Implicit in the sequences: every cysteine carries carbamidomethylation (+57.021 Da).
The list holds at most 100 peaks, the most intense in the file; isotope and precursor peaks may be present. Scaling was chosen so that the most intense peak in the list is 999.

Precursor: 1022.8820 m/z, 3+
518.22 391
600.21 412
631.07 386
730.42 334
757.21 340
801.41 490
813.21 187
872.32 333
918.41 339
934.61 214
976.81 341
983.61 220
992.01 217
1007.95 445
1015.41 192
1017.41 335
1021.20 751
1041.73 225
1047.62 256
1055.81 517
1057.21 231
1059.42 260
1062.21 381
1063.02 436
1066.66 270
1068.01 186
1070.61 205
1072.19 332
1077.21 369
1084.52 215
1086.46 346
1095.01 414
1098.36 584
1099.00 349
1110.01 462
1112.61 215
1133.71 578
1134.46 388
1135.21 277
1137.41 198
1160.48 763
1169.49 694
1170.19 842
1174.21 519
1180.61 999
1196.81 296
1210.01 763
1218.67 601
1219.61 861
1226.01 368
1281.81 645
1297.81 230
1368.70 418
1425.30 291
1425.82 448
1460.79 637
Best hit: IEKEVVDPEDVEMLQDLVLAAVNDALAK [90%]
Modifications: none | Elemental formula: C134H224N32O47S | Monoisotopic mass: 3065.5842 Da | Precursor error: +13.0 ppm | Taxon: Desulfococcus multivorans | Neutral mass: 3065.624 Da | Stretches of unproven order: I1-L17, N23-A25
Interpreted peaks:
- 730.42: y7
- 801.41: y8
- 872.32: y9
- 992.01: b17^2
- 1041.73: b18^2
- 1066.66: y11-H2O
- 1084.52: y11
- 1098.36: b19^2
- 1133.71: b20^2
- 1137.41: b10-NH3
- 1169.49: b21^2
- 1218.67: b22^2
- 1368.70: b25^2
- 1425.30: b26^2
- 1460.79: b27^2

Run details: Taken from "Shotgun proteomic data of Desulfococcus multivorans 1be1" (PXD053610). The sample was taken from Desulfococcus multivorans DSM 2059. Conditions of this sample: strain: 1be1 (DSM 2059); material: cells; extract: whole-cell lysate, tryptic digest (soluble proteins, shotgun). The enzyme used for digestion was trypsin. The experiment used Bruker Daltonics amaZon series as its mass spectrometer. Low-resolution MS/MS; allow 0.5 m/z on fragment masses.